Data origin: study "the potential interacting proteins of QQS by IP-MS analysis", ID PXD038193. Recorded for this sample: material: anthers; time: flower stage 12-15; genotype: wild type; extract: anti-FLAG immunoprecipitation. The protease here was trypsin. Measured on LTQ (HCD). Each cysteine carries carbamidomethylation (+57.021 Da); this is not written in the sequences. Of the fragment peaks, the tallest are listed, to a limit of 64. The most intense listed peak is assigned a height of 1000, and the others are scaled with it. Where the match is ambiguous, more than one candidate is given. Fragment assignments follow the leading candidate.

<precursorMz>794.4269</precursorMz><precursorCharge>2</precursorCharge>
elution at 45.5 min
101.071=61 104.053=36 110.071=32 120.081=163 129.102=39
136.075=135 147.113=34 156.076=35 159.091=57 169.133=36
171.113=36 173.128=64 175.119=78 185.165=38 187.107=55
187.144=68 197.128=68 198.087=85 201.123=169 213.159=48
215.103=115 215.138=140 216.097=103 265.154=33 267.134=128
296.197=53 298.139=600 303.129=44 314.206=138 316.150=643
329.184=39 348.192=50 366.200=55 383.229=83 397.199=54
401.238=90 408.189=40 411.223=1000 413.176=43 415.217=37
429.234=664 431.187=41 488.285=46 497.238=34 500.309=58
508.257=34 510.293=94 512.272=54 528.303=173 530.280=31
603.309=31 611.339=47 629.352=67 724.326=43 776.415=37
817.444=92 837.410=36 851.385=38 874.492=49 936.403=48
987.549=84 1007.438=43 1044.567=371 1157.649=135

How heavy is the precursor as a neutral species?
The value is 1586.839 Da, the product of (m/z − 1.00728) and 2.

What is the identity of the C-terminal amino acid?
Residue: arginine (R).

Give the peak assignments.
175.119 y(1), 488.285 y(4), 603.309 y(5), 817.444 y(7), 987.549 y(9), 1044.567 y(10), 1157.649 y(11), 216.097 b(3), 303.129 b(4), 431.187 b(5), 198.087 b(3)-H2O, 413.176 b(5)-H2O, 101.071 imm(Q)

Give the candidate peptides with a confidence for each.
GSASQIGGLTLDELAR - 0.90